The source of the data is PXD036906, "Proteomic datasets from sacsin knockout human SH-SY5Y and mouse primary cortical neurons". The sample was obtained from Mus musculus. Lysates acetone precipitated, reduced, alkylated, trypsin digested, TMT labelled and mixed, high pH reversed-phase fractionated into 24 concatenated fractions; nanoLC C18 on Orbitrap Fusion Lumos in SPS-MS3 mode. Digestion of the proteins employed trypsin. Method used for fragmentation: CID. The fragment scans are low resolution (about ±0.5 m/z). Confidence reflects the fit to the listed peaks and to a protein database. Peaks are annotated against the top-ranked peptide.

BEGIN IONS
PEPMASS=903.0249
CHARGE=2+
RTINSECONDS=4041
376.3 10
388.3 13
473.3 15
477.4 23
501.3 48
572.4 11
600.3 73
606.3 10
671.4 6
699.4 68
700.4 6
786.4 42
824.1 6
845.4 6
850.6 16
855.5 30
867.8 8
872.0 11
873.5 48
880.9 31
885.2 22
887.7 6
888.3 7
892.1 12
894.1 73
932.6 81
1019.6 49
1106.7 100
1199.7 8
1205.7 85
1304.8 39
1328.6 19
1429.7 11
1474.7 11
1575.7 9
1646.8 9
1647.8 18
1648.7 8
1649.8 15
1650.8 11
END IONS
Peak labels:
376.3: y1
477.4: y2
606.3: y3
932.6: y6
1019.6: y7
1106.7: y8
1205.7: y9
1304.8: y10
1474.7: y12
388.3: b2
501.3: b3
600.3: b4
699.4: b5
786.4: b6
873.5: b7
1199.7: b10
1328.6: b11
1429.7: b12
855.5: b7-H2O
473.3: a3
572.4: a4
671.4: a5
845.4: a7
894.1: parent-H2O 2+
700.4: b5 isotope
Interpretation: [+229.1629]-TGLVVSSPTQETK[+229.1629]
Match confidence: 0.99
Elemental formula: C73[13C]8H139N17[15N]2O26
Calculated monoisotopic mass: 1804.0348 Da
Error: +0.3 ppm
Cleavages seen: 10 of 12
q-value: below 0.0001